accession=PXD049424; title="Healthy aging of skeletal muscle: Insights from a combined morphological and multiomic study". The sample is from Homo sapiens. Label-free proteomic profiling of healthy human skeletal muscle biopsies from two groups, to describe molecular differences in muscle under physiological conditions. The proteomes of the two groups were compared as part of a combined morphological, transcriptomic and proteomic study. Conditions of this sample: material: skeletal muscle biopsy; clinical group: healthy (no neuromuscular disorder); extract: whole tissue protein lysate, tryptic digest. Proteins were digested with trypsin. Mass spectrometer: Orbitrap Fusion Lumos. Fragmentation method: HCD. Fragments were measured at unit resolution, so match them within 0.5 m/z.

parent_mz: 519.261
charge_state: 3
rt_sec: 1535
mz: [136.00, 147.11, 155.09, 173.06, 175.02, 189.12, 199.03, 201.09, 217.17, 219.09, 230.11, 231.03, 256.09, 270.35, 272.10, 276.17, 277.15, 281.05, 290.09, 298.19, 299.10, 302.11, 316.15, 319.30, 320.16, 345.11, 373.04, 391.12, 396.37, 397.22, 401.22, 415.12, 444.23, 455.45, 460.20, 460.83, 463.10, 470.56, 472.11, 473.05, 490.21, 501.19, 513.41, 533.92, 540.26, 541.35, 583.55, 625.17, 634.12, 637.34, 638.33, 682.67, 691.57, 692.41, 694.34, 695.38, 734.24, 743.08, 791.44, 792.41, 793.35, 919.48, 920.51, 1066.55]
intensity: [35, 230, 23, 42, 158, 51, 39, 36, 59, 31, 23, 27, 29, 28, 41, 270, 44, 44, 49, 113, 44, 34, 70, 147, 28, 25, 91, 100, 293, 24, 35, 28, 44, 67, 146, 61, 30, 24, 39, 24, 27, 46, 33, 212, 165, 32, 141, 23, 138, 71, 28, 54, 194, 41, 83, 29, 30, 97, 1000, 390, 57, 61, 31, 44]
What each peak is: 791.44 (y(8)), 792.41 (y(8) 13C), 396.37 (y(8)++), 147.11 (a(2)), 533.92 (y(10)++), 691.57 (y(13)++ or b(14)++), 540.26 (y(5)), 175.02 (b(2) or y(1)), 319.30 (y(6)++ or b(6)++), 460.20 (y(9)++ or b(9)++), 583.55 (y(11)++), 634.12 (y(12)++ or b(13)-H2O++), 391.12 (b(4)), 743.08 (y(14)++), 373.04 (b(4)-H2O), 694.34 (y(7)), 290.09 (b(3)), 1066.55 (y(10)), 541.35 (y(5) 13C), 695.38 (y(7) 13C), 490.21 (b(5))
Matches: {"ACDTVFKPGPPGNPR": "secure"}
Modified residues: none
Protein match: Titin (TTN, Q8WZ42)
Protein's organism: Homo sapiens
Order not shown by the fragments: C2-D3, F6-K7, G9-P10, P11-R15